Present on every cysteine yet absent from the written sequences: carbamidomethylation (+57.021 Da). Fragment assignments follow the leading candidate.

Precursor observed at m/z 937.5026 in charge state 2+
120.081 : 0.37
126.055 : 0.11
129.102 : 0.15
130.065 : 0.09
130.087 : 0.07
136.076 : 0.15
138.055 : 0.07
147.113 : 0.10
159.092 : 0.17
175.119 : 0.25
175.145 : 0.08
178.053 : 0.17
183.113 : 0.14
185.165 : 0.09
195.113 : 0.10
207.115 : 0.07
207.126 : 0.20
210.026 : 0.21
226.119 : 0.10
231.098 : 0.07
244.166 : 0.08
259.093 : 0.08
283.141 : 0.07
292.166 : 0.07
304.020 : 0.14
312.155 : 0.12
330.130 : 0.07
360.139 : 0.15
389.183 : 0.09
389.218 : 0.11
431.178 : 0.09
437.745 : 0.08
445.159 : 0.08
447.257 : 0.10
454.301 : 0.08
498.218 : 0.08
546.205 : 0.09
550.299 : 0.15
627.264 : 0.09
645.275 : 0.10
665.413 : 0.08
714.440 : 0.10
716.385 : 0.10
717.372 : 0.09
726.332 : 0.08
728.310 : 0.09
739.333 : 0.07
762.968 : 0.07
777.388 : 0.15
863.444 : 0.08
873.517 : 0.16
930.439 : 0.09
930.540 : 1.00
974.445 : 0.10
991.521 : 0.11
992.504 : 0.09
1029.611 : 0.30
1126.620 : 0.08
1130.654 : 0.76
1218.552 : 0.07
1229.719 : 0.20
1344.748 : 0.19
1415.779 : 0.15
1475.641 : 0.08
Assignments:
ion	m/z
y1	175.119
y4	550.299
y7	873.517
y8	930.540
y9	1029.611
y10	1130.654
y11	1229.719
y12	1344.748
y13	1415.779
b6	645.275
b2-H2O	183.113
b3-H2O	312.155
b6-H2O	627.264
b7-H2O	726.332
int(TE)	231.098
int(EE)	259.093
int(EEA)	330.130
int(TEE)	360.139
int(TEEA)	431.178
int(EEAD)	445.159
F immonium	120.081
Assignment: VTEEADVTVGPLIFLDR
Estimated confidence: near certain, 99%
Mods: none
Monoisotopic mass: 1872.9833 Da
Bond coverage: 9 of 16
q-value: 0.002
Observed mass: 1872.991 Da

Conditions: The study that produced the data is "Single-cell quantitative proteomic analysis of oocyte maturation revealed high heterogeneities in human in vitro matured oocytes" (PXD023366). Origin (species): Homo sapiens. Single oocytes lysed in RapiGest, reduced with DTT, alkylated with iodoacetamide, digested with trypsin, desalted on StageTips; label-free LC-MS/MS on a Q Exactive HF. The digesting enzyme was trypsin. The measurements used Q Exactive HF as the mass spectrometer and HCD for fragmentation.